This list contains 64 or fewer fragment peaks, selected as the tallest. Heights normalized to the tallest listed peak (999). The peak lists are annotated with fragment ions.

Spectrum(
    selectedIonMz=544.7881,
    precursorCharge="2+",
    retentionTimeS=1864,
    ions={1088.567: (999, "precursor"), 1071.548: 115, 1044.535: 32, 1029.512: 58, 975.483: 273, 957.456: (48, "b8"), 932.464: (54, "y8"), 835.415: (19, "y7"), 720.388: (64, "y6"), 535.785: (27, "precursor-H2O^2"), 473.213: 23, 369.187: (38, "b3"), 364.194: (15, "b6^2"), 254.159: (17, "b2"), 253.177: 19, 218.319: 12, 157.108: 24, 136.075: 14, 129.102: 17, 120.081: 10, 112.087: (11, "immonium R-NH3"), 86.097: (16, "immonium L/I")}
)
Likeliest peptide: RPDTTRTEL (almost certain)
Modifications: none
Theoretical neutral mass: 1087.5622 Da
Error: -0.5 ppm
Intensity explained: 69%
Bonds covered: 5 of 8
Neutral mass: 1087.562 Da

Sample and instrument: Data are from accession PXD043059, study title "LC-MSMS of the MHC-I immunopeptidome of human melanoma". Species: Homo sapiens. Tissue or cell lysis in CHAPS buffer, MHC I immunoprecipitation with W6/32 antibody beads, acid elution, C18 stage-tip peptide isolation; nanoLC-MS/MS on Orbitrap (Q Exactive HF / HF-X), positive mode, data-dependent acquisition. Sample details: extract: MHC class I immunoprecipitated peptides. Note that the peptides were measured with no protease digestion.